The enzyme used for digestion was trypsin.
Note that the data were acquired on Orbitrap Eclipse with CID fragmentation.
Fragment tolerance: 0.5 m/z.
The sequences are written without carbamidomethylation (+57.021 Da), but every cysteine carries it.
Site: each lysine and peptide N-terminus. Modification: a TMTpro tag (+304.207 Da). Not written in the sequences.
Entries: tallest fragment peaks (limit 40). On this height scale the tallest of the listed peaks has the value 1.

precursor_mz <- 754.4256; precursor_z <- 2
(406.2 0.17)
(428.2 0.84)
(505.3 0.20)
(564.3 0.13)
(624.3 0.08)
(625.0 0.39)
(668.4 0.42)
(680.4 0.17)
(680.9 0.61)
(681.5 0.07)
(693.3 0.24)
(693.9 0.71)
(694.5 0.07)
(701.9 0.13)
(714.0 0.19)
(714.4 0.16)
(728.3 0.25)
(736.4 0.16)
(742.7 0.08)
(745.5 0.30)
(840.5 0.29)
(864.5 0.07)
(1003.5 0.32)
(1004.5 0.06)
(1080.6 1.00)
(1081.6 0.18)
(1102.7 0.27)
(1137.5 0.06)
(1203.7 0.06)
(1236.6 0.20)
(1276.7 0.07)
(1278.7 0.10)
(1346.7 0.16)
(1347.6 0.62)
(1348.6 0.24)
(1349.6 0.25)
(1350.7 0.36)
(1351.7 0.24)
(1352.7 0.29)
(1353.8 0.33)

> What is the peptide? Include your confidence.
TVYPVTDGVPR (confidence 99%)

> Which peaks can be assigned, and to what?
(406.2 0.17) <b1>
(428.2 0.84) <y4>
(505.3 0.20) <b2>
(564.3 0.13) <none>
(624.3 0.08) <none>
(625.0 0.39) <none>
(668.4 0.42) <b3>
(680.4 0.17) <none>
(680.9 0.61) <none>
(681.5 0.07) <none>
(693.3 0.24) <none>
(693.9 0.71) <none>
(694.5 0.07) <none>
(701.9 0.13) <none>
(714.0 0.19) <none>
(714.4 0.16) <none>
(728.3 0.25) <none>
(736.4 0.16) <none>
(742.7 0.08) <none>
(745.5 0.30) <parent-H2O^2>
(840.5 0.29) <y8>
(864.5 0.07) <b5>
(1003.5 0.32) <y9>
(1004.5 0.06) <y9 isotope>
(1080.6 1.00) <b7>
(1081.6 0.18) <b7 isotope>
(1102.7 0.27) <y10>
(1137.5 0.06) <b8>
(1203.7 0.06) <none>
(1236.6 0.20) <b9>
(1276.7 0.07) <none>
(1278.7 0.10) <none>
(1346.7 0.16) <none>
(1347.6 0.62) <none>
(1348.6 0.24) <none>
(1349.6 0.25) <none>
(1350.7 0.36) <none>
(1351.7 0.24) <none>
(1352.7 0.29) <none>
(1353.8 0.33) <none>

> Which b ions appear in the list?
b1, b2, b3, b5, b7, b8 and b9.

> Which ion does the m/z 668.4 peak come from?
At m/z 668.4 the ion is b3, which denotes the first 3 residues (TVY), charge 1+.

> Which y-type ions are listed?
y4, y8, y9 and y10.